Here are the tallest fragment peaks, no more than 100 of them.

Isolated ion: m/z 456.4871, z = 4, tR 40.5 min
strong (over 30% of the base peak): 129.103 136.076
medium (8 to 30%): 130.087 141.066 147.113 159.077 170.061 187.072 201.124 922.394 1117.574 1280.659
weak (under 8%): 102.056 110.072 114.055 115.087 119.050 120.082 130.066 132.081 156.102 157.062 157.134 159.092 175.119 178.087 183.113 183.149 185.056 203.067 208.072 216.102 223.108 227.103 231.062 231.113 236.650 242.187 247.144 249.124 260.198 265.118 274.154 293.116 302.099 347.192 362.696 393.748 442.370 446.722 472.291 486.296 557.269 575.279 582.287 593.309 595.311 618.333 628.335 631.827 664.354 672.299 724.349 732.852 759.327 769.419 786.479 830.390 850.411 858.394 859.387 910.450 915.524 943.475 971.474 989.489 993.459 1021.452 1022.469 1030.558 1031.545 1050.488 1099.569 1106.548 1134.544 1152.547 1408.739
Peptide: ADDLKYSDEGVRDVLK
ID confidence: confident
Calculated monoisotopic mass: 1821.9109 Da | Mass error: +4.6 ppm | Explained intensity: 57% | Bond coverage: 10 of 15
Fragment matches: 102.06 (imm E) | 129.10 (y1-H2O) | 130.09 (y1-NH3) | 136.08 (imm Y) | 147.11 (y1) | 159.08 (a2) | 187.07 (b2) | 242.19 (y2-H2O) | 260.20 (y2) | 302.10 (b3) | 393.75 (y7++) | 631.83 (y11-H2O++) | 786.48 (y7) | 830.39 (b15-NH3++) | 915.52 (y8) | 1030.56 (y9) | 1099.57 (y10-H2O) | 1117.57 (y10) | 1280.66 (y11) | 1408.74 (y12)

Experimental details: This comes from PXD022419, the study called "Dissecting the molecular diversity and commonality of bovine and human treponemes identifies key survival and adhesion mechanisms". Conditions of this sample: material: cell pellet. enzyme=trypsin. The instrument was Q Exactive.